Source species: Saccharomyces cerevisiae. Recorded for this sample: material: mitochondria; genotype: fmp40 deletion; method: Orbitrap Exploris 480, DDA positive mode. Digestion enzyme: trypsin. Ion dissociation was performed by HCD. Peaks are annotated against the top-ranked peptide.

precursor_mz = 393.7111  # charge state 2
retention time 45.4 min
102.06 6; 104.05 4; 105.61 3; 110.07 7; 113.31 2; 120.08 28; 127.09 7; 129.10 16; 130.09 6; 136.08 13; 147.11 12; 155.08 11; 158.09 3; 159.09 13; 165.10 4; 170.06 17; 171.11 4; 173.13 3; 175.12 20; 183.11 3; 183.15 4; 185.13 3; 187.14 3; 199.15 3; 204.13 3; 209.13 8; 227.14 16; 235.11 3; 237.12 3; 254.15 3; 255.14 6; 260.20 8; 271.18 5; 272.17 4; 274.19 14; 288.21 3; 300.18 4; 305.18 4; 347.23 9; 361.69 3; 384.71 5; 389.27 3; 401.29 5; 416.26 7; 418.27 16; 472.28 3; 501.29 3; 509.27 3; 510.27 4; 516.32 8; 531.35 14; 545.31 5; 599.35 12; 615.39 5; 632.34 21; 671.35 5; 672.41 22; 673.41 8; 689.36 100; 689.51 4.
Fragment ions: 689.36: y6 | 632.34: y5 | 175.12: y1 | 155.08: b2 | 416.26: y3 | 127.09: a2 | 102.06: E immonium | 671.35: y6-H2O | 545.31: y4 | 271.18: y2-NH3 | 384.71: precursor-H2O 2+ | 158.09: y1-NH3 | 288.21: y2
Possible peptides:
* PGSEQIR, 99%
Elemental formula: C32H55N11O12
Error: +5.7 ppm
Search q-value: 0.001
Order not shown by the fragments: none